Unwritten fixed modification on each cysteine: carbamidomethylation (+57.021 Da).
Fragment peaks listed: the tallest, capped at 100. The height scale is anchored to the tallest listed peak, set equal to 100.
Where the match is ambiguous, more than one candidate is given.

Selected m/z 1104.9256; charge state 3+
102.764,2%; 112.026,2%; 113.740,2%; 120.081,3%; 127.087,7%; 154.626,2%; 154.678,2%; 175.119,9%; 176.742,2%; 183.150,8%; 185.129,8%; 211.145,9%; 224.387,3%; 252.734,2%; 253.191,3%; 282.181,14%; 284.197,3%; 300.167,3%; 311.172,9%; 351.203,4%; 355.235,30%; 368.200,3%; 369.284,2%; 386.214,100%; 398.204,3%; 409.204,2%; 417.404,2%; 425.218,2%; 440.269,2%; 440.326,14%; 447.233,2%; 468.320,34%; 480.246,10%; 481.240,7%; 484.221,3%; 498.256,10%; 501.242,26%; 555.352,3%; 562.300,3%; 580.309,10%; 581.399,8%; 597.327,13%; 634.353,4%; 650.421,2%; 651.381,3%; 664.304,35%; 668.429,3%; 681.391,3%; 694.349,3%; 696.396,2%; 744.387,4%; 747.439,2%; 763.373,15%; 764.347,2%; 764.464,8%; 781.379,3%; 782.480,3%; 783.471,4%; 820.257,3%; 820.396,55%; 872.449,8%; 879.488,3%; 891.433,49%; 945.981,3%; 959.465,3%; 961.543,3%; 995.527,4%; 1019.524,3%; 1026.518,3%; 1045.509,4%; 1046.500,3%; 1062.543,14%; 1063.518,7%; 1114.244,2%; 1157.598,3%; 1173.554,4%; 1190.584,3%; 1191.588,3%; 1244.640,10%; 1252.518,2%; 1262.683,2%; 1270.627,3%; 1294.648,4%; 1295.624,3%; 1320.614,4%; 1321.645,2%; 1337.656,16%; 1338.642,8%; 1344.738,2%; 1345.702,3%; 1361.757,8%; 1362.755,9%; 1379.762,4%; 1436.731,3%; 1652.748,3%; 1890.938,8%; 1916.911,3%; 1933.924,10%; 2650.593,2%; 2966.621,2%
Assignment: ALIGIISNPVNSTVPIASEVFQK[Carbamyl]AGVYDPNR (90%)
Mods: carbamylation on K23 | Calculated monoisotopic mass: 3311.7514 Da | Bond coverage: 17 of 30 | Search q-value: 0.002 | Measured neutral mass: 3311.755 Da | Order taken from the database: A1-L2, I3-G4, P9-E19, P29-N30
Labelled peaks: imm(F) at 120.081, y1 at 175.119, int. PI-CO at 183.150, b2 at 185.129, int. PI at 211.145, int. PIA at 282.181, int. LIG at 284.197, int. QK[Carbamyl] at 300.167, int. NPV at 311.172, b4 at 355.235, y3 at 386.214, int. SNPV at 398.204, a5 at 440.326, int. FQK[Carbamyl] at 447.233, b5 at 468.320, y4-NH3 at 484.221, int. PIASE at 498.256, y4 at 501.242, b6 at 581.399, int. PIASEV at 597.327, b7-H2O at 650.421, y5 at 664.304, b7 at 668.429, y6 at 763.373, b8-H2O at 764.464, b8 at 782.480, y7 at 820.396, y8 at 891.433, y9-NH3 at 1045.509, y9 at 1062.543, y10-NH3 at 1173.554, y10 at 1190.584, y10 isotope at 1191.588, y11 at 1337.656, b14-NH3 at 1362.755, y12 at 1436.731

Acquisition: Derived from Periplaneta americana. Experimental condition: material: brain tissue; treatment: commercial pesticide (Laxman Rekha). The protease used was trypsin. Setup: Q Exactive, HCD.